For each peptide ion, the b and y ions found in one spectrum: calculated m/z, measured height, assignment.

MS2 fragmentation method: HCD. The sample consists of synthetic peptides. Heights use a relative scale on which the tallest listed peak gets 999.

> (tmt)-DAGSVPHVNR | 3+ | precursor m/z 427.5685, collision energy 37
```
175.119,"310" (y1)
263.148,"320" (y4^2)
289.162,"100" (y2)
311.675,"120" (y5^2)
345.197,"110" (b1)
388.230,"400" (y3)
416.234,"120" (b2)
473.256,"420" (b3)
525.289,"430" (y4)
560.288,"999" (b4)
622.342,"509" (y5)
659.356,"190" (b5)
```

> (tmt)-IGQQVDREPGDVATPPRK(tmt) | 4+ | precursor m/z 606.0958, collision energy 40
```
315.218,"20" (y3^2)
343.254,"190" (b1)
363.745,"320" (y4^2)
376.276,"220" (y1)
400.276,"120" (b2)
414.269,"50" (y5^2)
422.917,"30" (y10^3)
449.787,"70" (y6^2)
499.321,"669" (y7^2)
513.798,"200" (b7^2)
517.965,"250" (y12^3)
528.334,"240" (b3)
556.835,"50" (y8^2)
578.320,"140" (b8^2)
585.346,"130" (y9^2)
589.330,"20" (y14^3)
629.430,"40" (y3)
632.016,"10" (y15^3)
633.872,"519" (y10^2)
655.357,"40" (b10^2)
656.393,"230" (b4)
674.703,"30" (y16^3)
682.703,"20" (b17^3)
693.710,"110" (y17^3)
698.393,"110" (y11^2)
712.870,"999" (b11^2)
726.482,"100" (y4)
762.404,"150" (b12^2)
776.444,"30" (y12^2)
797.923,"130" (b13^2)
827.530,"20" (y5)
848.447,"40" (b14^2)
870.488,"150" (b6)
898.567,"30" (y6)
1040.061,"20" (y17^2)
```

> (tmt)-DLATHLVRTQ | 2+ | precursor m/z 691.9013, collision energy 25
```
147.076,"222" (y1)
345.197,"888" (b1)
404.225,"222" (y3)
458.281,"444" (b2)
503.294,"111" (y4)
529.318,"444" (b3)
568.343,"999" (b8^2)
616.378,"222" (y5)
618.867,"888" (b9^2)
630.366,"222" (b4)
753.437,"222" (y6)
767.425,"222" (b5)
854.484,"333" (y7)
880.509,"111" (b6)
925.521,"222" (y8)
979.577,"222" (b7)
1038.605,"555" (y9)
```

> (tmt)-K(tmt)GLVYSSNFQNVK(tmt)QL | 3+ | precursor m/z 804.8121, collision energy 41
```
132.102,"30" (y1)
294.218,"50" (b1^2)
322.728,"250" (b2^2)
379.270,"999" (b3^2)
428.805,"889" (b4^2)
510.336,"759" (b5^2)
553.852,"549" (b6^2)
587.428,"230" (b1)
597.368,"400" (b7^2)
617.418,"659" (y3)
644.450,"150" (b2)
654.390,"679" (b8^2)
716.487,"230" (y4)
727.924,"160" (b9^2)
757.534,"370" (b3)
791.953,"140" (b10^2)
830.530,"300" (y5)
848.975,"80" (b11^2)
856.602,"300" (b4)
958.588,"150" (y6)
1019.665,"120" (b5)
1105.657,"70" (y7)
1106.697,"100" (b6)
1193.729,"40" (b7)
1307.772,"150" (b8)
```

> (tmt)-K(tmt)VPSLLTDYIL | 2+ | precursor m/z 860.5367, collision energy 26
```
245.186,"40" (y2)
492.336,"30" (b5^2)
548.878,"90" (b6^2)
587.428,"30" (b1)
599.402,"80" (b7^2)
656.916,"749" (b8^2)
686.497,"70" (b2)
738.447,"999" (b9^2)
794.989,"789" (b10^2)
983.665,"20" (b5)
1034.577,"20" (y9)
1096.749,"30" (b6)
1197.797,"10" (b7)
1312.824,"20" (b8)
1475.887,"10" (b9)
```

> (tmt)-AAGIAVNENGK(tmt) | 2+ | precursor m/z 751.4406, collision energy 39
```
301.207,"789" (b1)
372.244,"480" (b2)
376.276,"340" (y1)
429.266,"999" (b3)
433.297,"420" (y2)
542.350,"869" (b4)
547.340,"390" (y3)
613.387,"929" (b5)
676.383,"250" (y4)
712.456,"410" (b6)
790.426,"659" (y5)
826.498,"250" (b7)
889.494,"390" (y6)
955.541,"180" (b8)
960.531,"589" (y7)
1069.584,"90" (b9)
1130.637,"150" (y9)
1201.674,"170" (y10)
```

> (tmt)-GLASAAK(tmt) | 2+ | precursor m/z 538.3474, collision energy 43
```
287.192,"999" (b1)
376.276,"919" (y1)
400.276,"859" (b2)
447.313,"689" (y2)
471.313,"699" (b3)
518.350,"509" (y3)
558.345,"919" (b4)
605.382,"569" (y4)
629.382,"649" (b5)
676.419,"480" (y5)
700.419,"460" (b6)
```

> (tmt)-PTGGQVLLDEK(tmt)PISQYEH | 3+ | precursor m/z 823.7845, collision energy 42
```
156.077,"999" (y1)
285.119,"80" (y2)
428.271,"80" (b2)
448.183,"30" (y3)
485.292,"80" (b3)
542.314,"120" (b4)
663.273,"20" (y5)
670.372,"410" (b5)
769.441,"230" (b6)
798.972,"70" (b11^2)
847.498,"10" (b12^2)
873.410,"20" (y7)
882.525,"110" (b7)
904.040,"20" (b13^2)
947.556,"10" (b14^2)
995.609,"40" (b8)
1110.636,"100" (b9)
1239.678,"30" (b10)
```

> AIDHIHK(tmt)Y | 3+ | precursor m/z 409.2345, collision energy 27
```
182.081,"40" (y1)
185.128,"60" (b2)
300.155,"10" (b3)
338.703,"60" (y3^2)
344.182,"40" (b6^2)
395.245,"70" (y4^2)
437.214,"10" (b4)
463.774,"200" (y5^2)
521.288,"999" (y6^2)
522.811,"50" (b7^2)
539.339,"250" (y2)
577.830,"220" (y7^2)
676.398,"470" (y3)
789.482,"150" (y4)
```

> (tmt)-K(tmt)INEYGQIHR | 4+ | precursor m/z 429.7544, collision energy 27
```
156.593,"40" (y2^2)
175.119,"100" (y1)
213.135,"40" (y3^2)
277.164,"10" (y4^2)
294.218,"40" (b1^2)
305.675,"50" (y5^2)
312.178,"230" (y2)
350.760,"80" (b2^2)
387.206,"40" (y6^2)
407.781,"310" (b3^2)
425.262,"330" (y3)
472.302,"999" (b4^2)
514.633,"10" (b9^3)
553.320,"80" (y4)
553.834,"160" (b5^2)
582.345,"250" (b6^2)
610.342,"180" (y5)
646.374,"190" (b7^2)
702.916,"20" (b8^2)
773.405,"10" (y6)
```

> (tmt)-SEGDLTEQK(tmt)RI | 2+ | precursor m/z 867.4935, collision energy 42
```
288.203,"100" (y2)
317.202,"350" (b1)
446.245,"360" (b2)
502.309,"130" (y6^2)
503.266,"130" (b3)
558.851,"190" (y7^2)
618.293,"999" (b4)
645.461,"90" (y3)
723.896,"110" (b9^2)
731.377,"190" (b5)
773.519,"270" (y4)
801.946,"70" (b10^2)
832.425,"190" (b6)
902.562,"70" (y5)
961.468,"210" (b7)
1003.610,"310" (y6)
1116.694,"410" (y7)
1288.742,"180" (y9)
1446.784,"110" (b9)
```

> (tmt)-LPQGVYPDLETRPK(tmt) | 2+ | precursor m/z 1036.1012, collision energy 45
```
343.254,"729" (b1)
376.276,"200" (y1)
473.328,"999" (y2)
568.366,"110" (b3)
592.845,"30" (y8^2)
625.387,"170" (b4)
629.430,"70" (y3)
724.456,"50" (b5)
730.477,"440" (y4)
859.520,"40" (y5)
972.604,"440" (y6)
1087.631,"50" (y7)
1184.684,"160" (y8)
1347.747,"80" (y9)
1503.837,"40" (y11)
1728.948,"40" (y13)
```